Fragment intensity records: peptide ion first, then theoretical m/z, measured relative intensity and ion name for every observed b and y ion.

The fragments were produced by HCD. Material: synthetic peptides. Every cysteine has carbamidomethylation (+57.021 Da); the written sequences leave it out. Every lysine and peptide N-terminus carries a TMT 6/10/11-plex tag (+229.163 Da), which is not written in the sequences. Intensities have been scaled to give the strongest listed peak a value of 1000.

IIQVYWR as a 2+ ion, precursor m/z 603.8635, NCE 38
175.1190		1000 y1;
343.2543		770 b1;
361.1983		100 y2;
456.3383		330 b2;
524.2616		90 y3;
584.3969		700 b3;
623.3300		120 y4;
683.4653		630 b4;
751.3886		160 y5;
846.5287		460 b5;
864.4727		490 y6

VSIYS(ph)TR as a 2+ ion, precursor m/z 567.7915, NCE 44
175.1190		950 y1;
276.1666		310 y2;
329.2386		430 b1;
416.2707		1000 b2;
529.3547		540 b3;
692.4180		60 b4

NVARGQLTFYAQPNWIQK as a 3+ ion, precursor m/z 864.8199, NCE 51
335.7135		80 b4 2+;
344.2131		1000 b1;
376.2757		760 y1;
428.2535		90 b6 2+;
443.2816		890 b2;
504.3343		570 y2;
514.3187		680 b3;
535.3194		250 b8 2+;
608.8536		120 b9 2+;
617.4184		190 y3;
670.4198		130 b4;
690.3853		90 b10 2+;
727.4412		270 b5;
968.5839		90 b7

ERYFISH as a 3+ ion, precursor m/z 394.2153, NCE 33
156.0768		1000 y1;
243.1088		290 y2;
258.1606		240 b2 2+;
339.6923		150 b3 2+;
356.1928		90 y3;
359.2128		80 b1;
413.2265		390 b4 2+;
469.7685		230 b5 2+;
503.2613		60 y4;
513.2845		380 b6 2+;
515.3139		20 b2;
678.3773		20 b3;
825.4457		100 b4;
938.5297		30 b5

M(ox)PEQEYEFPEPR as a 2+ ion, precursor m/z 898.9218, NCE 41
175.1190		300 y1;
272.1717		1000 y2;
377.2056		90 b1;
401.2143		10 y3;
498.2671		150 y4;
603.3010		10 b3;
645.3355		240 y5;
774.3781		40 y6;
860.4022		30 b5;
937.4414		130 y7;
1066.4840		40 y8;
1194.5426		60 y9;
1323.5852		30 y10;
1420.6379		150 y11

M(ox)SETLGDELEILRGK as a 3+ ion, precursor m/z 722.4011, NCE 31
408.2869		333 y5 2+;
433.2972		333 y2;
529.3502		333 y7 2+;
593.8715		1000 y8 2+;
786.9615		167 y12 2+;
851.4828		333 y13 2+;
894.9988		500 y14 2+;
979.4604		333 b7;
1108.5029		167 b8

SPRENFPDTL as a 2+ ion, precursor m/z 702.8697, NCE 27
233.1496		30 y2;
317.2022		80 b1;
407.2245		30 b5 2+;
445.2293		110 y4;
480.7587		70 b6 2+;
529.2850		30 b7 2+;
570.3561		10 b3;
586.7985		1000 b8 2+;
592.2977		20 y5;
637.3223		170 b9 2+;
699.3987		20 b4;
813.4417		10 b5;
960.5101		30 b6;
1088.5371		30 y9

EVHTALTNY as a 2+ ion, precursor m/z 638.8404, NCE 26
182.0812		30 y1;
296.1241		212 y2;
348.6975		263 b4 2+;
359.2128		40 b1;
384.2161		1000 b5 2+;
397.1718		182 y3;
440.7581		828 b6 2+;
458.2812		91 b2;
491.2820		525 b7 2+;
510.2558		61 y4;
548.3034		717 b8 2+;
581.2930		20 y5;
595.3401		273 b3;
682.3406		20 y6;
696.3878		202 b4;
767.4249		374 b5;
819.3995		10 y7;
880.5090		424 b6;
981.5566		111 b7;
1095.5996		10 b8

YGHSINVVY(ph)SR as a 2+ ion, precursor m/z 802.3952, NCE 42
175.1190		620 y1;
262.1510		150 y2;
393.2336		440 b1;
394.2186		130 b5 2+;
450.2550		420 b2;
451.2401		1000 b6 2+;
500.7743		270 b7 2+;
505.1806		140 y3;
509.2419		60 y8 2+;
587.3139		320 b3;
604.2491		160 y4;
674.3459		330 b4;
703.3174		90 y5;
787.4300		100 b5;
817.3604		160 y6;
901.4730		290 b6;
930.4445		150 y7;
1000.5413		100 b7;
1017.4765		260 y8;
1154.5354		60 y9;
1211.5569		120 y10

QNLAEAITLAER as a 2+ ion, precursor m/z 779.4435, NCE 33
175.1190		1000 y1;
304.1616		40 y2;
358.2288		650 b1;
375.1987		80 y3;
472.2717		480 b2;
585.3558		370 b3;
589.3304		80 y5;
656.3929		300 b4;
702.4145		50 y6;
773.4516		430 y7;
785.4355		660 b5;
856.4726		580 b6;
902.4942		240 y8;
969.5566		420 b7;
973.5313		700 y9;
1070.6044		340 b8;
1086.6154		360 y10;
1200.6583		850 y11;
1254.7255		90 b10;
1383.7681		230 b11

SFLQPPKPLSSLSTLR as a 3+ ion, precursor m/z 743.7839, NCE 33
175.1190		200 y1;
288.2030		20 y2;
317.2022		120 b1;
464.2707		160 b2;
476.2827		10 y4;
577.3547		250 b3;
628.8920		480 b7 2+;
665.9164		40 y10 2+;
676.3988		30 y6;
677.4184		100 b8 2+;
705.4133		540 b4;
714.4428		100 y11 2+;
733.9604		70 b9 2+;
762.9692		1000 y12 2+;
777.4764		40 b10 2+;
802.4661		10 b5;
820.9924		30 b11 2+;
826.9985		40 y13 2+;
876.5149		20 y8;
877.5345		40 b12 2+;
883.5405		30 y14 2+;
921.0505		30 b13 2+;
957.0747		40 y15 2+;
971.5743		30 b14 2+;
973.5677		260 y9;
1330.8256		20 y10;
1427.8783		30 y11;
1524.9312		40 y12

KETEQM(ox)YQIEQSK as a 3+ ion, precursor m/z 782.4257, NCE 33
358.7390		80 b2 2+;
376.2757		240 y1;
463.3078		480 y2;
473.7841		200 b4 2+;
537.8134		480 b5 2+;
591.3663		480 y3;
611.3311		480 b6 2+;
692.8628		400 b7 2+;
720.4089		1000 y4;
756.8921		960 b8 2+;
813.4341		320 b9 2+;
833.4930		520 y5;
877.9554		160 b10 2+;
941.9847		40 b11 2+;
946.5610		80 b4;
961.5516		160 y6;
1074.6195		40 b5;
1124.6149		80 y7

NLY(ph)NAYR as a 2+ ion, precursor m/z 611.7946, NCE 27
175.1190		1000 y1;
338.1823		350 y2;
344.2131		270 b1;
409.2194		70 y3;
457.2972		150 b2;
523.2623		70 y4;
700.3268		60 b3;
766.2920		90 y5;
814.3698		170 b4;
879.3760		150 y6;
885.4069		450 b5;
1048.4702		400 b6